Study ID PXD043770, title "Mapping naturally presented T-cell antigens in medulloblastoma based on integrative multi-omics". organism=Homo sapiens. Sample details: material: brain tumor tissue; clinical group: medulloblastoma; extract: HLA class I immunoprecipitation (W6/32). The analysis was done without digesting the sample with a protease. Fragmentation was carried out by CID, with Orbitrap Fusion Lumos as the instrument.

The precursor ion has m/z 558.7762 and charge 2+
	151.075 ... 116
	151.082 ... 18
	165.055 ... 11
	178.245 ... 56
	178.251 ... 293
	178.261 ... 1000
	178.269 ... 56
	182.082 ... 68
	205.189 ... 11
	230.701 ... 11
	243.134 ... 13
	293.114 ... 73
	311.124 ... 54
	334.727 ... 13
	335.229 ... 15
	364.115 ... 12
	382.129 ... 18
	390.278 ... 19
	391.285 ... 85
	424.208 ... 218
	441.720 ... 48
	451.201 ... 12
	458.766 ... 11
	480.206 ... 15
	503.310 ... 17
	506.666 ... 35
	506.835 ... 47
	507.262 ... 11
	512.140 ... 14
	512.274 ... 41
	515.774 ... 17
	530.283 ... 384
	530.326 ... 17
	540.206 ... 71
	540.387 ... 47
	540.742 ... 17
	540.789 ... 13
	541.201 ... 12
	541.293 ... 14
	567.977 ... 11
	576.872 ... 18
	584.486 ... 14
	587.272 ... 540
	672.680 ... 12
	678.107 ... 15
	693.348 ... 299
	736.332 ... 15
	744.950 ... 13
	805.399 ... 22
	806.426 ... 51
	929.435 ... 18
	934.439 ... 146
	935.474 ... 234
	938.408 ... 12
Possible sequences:
- LTSDIYLEY: 0.99
Chemical formula: C52H77N9O18 | Share of listed intensity explained: 45% | Cleavages seen: 4 of 8 | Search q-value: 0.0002 | Source protein: Axin-2 (AXIN2, Q9Y2T1) | Position in protein: 191-199 | Taxon: Homo sapiens | Observed mass: 1115.538 Da
Explained peaks:
182.082,y1
311.124,y2
424.208,y3
587.272,y4
530.283,b5
693.348,b6
806.426,b7
935.474,b8
293.114,y2-H2O
512.274,b5-H2O
243.134,int(LE)